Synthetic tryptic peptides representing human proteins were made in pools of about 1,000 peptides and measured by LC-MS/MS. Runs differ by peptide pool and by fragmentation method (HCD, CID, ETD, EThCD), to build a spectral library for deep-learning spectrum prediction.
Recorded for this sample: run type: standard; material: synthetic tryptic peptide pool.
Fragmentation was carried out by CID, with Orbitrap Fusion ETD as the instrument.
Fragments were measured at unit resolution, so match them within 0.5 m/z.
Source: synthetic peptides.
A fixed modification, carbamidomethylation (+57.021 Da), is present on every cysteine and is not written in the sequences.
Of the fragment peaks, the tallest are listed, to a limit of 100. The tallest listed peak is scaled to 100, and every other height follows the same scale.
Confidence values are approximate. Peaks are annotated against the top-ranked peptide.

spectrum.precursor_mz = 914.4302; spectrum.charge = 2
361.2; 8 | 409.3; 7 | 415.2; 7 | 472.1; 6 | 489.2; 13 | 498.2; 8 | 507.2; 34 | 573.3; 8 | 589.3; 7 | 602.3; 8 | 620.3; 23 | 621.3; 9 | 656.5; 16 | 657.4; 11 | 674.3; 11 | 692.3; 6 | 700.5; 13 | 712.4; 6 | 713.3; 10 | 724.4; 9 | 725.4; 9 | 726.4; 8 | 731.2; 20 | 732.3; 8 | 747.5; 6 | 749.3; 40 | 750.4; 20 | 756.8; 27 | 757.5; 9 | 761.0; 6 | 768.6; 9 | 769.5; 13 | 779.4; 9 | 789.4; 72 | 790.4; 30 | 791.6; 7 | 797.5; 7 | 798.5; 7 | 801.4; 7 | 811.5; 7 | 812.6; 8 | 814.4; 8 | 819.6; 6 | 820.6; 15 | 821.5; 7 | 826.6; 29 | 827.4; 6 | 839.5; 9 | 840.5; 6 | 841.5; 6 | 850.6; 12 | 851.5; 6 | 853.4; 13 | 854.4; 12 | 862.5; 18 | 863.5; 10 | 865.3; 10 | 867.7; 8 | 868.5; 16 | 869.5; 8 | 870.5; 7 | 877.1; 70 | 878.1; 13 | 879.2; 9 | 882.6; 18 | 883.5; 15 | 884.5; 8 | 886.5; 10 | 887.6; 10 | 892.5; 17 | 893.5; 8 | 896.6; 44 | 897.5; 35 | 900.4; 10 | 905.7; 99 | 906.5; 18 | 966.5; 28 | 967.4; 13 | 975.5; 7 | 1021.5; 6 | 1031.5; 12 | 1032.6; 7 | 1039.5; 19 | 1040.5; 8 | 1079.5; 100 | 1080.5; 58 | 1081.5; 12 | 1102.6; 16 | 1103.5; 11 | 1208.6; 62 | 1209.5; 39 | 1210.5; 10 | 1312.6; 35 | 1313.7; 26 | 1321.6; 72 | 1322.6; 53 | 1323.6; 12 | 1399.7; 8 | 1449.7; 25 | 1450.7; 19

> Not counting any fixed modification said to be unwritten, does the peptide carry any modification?
No, none to report.

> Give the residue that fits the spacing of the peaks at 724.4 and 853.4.
Observed difference: 129.0. Matching residue: glutamate (E). Residue mass: 129.0.

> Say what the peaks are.
507.2 is y5; 620.3 is y6; 749.3 is y7; 862.5 is y8; 975.5 is y9; 724.4 is b6; 853.4 is b7; 966.5 is b8; 1079.5 is b9; 1208.6 is b10; 1321.6 is b11; 1449.7 is b12; 877.1 is b15²⁺; 361.2 is y4-H2O; 489.2 is y5-H2O; 602.3 is y6-H2O; 905.7 is p-H2O²⁺; 621.3 is y6 isotope; 750.4 is y7 isotope; 863.5 is y8 isotope; 967.4 is b8 isotope; 1080.5 is b9 isotope; 1209.5 is b10 isotope; 1322.6 is b11 isotope; 1450.7 is b12 isotope

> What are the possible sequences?
TIHQEDELIEIQSDTG (highly likely)